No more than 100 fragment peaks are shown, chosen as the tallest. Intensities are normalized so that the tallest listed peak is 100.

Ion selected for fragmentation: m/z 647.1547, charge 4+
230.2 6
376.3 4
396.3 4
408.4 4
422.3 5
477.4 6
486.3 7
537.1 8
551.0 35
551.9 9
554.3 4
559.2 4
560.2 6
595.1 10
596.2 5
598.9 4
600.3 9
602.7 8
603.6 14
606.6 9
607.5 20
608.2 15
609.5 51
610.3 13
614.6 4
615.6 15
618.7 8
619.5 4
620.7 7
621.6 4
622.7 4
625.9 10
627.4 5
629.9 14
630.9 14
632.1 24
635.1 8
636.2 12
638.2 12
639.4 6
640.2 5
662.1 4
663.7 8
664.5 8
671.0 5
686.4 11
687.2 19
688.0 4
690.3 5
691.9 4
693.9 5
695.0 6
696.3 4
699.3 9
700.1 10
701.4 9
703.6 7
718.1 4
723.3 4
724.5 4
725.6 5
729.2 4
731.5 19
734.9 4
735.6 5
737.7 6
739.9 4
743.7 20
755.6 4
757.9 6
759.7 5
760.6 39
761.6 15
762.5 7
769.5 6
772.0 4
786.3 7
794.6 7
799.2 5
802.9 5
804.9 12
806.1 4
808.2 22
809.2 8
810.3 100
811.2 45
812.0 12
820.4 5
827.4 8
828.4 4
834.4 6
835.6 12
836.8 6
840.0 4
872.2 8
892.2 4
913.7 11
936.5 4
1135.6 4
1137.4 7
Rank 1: [+229.1629]-K[+229.1629]QQQEILAAK[+229.1629]PWTK[+229.1629], 99%
Explained intensity: 27%; Cleavages seen: 8 of 13; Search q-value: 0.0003; Protein's organism: Homo sapiens
Interpreted peaks:
376.3: y1
477.4: y2
551.0: b5++
595.1: y6++
607.5: b6++
609.5: b10+++
687.2: y8++
699.3: b8++
743.7: y9++
760.6: y4
761.6: y4 isotope
808.2: y10++
872.2: y11++
913.7: b10++

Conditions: Derived from Homo sapiens. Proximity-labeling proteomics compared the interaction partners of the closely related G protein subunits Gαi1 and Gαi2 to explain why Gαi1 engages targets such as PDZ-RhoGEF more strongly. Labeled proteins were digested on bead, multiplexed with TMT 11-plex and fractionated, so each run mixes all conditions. Enzymatic digestion was performed using trypsin. MS/MS on Orbitrap Fusion, fragmentation by CID. Fragment tolerance: 0.5 m/z.